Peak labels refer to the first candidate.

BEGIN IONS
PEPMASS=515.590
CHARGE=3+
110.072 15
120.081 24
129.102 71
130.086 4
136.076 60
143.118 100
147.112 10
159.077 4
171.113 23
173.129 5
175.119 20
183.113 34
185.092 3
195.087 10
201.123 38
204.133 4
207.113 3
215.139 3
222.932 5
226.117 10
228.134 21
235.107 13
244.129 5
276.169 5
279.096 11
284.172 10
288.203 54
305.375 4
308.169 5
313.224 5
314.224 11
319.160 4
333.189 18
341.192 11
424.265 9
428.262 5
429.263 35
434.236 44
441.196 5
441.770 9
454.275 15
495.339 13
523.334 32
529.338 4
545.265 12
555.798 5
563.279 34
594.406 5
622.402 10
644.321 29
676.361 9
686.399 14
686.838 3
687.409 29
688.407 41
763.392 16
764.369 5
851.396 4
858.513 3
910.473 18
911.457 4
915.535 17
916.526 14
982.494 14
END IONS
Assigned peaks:
120.081  F immonium
136.076  Y immonium
175.119  y1
201.123  a2
276.169  y2
333.189  y3
434.236  y4
545.265  y5-H2O
563.279  y5
676.361  y6
763.392  y7
764.369  b6-H2O
851.396  b7-H2O
910.473  y8
982.494  b8
Sequences that fit:
  EVYDKFSLETGTR - 99%
Backbone bonds with an ion: 8 of 12; Protein: Rab GDP dissociation inhibitor (BJF96_g142, A0A2J8CHB7); Neutral mass: 1543.748 Da; Order not shown by the fragments: E1-K5

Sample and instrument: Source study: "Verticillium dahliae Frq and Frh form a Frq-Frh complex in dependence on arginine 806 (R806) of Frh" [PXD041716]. The sample was obtained from Verticillium dahliae JR2. Sample conditions: strain: JR2; material: mycelium; medium: simulated xylem medium; time: 2 days; extract: GFP pull-down eluate. The peptides come from proteins digested with trypsin. Mass spectrometer: Q Exactive HF. Multiply charged fragments may be listed at their singly charged m/z, since the data were charge-deconvoluted.